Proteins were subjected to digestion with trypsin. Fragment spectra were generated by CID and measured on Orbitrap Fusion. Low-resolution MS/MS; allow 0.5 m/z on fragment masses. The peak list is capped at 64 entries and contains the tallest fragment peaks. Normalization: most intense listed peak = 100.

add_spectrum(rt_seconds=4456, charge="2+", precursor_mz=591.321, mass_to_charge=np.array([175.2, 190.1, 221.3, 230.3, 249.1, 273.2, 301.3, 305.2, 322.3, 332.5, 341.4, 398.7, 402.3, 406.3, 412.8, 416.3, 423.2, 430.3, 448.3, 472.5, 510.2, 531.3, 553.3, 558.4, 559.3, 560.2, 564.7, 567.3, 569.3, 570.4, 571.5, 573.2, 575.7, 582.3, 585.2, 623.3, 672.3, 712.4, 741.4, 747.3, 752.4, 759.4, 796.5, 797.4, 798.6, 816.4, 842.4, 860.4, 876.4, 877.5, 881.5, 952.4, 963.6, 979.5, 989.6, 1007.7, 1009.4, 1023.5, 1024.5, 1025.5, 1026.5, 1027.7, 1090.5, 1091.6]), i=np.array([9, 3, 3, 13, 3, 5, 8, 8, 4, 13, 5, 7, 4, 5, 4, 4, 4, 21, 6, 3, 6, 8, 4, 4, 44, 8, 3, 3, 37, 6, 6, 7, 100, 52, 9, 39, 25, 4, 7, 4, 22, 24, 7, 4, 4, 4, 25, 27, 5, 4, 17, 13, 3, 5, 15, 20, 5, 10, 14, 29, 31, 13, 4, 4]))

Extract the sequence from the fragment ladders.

The precursor appears at m/z 591.321 with charge 2+; its neutral mass is 1180.627 Da.

y series read C-terminus first; origin at water plus a proton (19.018):
y1 175.2: +156.2 = R
y2 322.3: +147.1 = F
y3 423.2: +100.9 = T
y4 510.2: +87.0 = S
y5 623.3: +113.1 = L/I
y6 752.4: +129.1 = E
y7 881.5: +129.1 = E
Step from the last y ion to MH+: 300.1 = A with the terminal +229.16

b series, read from the N-terminus, beginning at a proton (1.007):
b1 301.3: +300.3 = A with the terminal +229.16
b2 430.3: +129.0 = E
b3 559.3: +129.0 = E
b4 672.3: +113.0 = L/I
b5 759.4: +87.1 = S
b6 860.4: +101.0 = T
The gap from the last b ion to the whole peptide (MH+, less water) is 303.2, which corresponds to a gap that fits F + R, or M(+15.99) + R (order open)

This spectrum was matched to [+229.1629]-AEELSTFR, which has a computed mass of 1180.629 Da. The masses do not tell L from I, so that choice is not read from the ladders.

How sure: 99%
Matched peaks: y1 +R 175.2; y2 +F 322.3; y3 +T 423.2; y4 +S 510.2; y5 +L 623.3; y6 +E 752.4; y7 +E 881.5; b1 +[+229.1629]-A 301.3; b2 +E 430.3; b3 +E 559.3; b4 +L 672.3; b5 +S 759.4; b6 +T 860.4; y2-NH3 305.2; y3-NH3 406.3; b5-H2O 741.4; b6-H2O 842.4; b7-H2O 989.6; a1 273.2; a2 402.3; a3 531.3; parent-H2O²⁺ 582.3; b3 iso1 560.2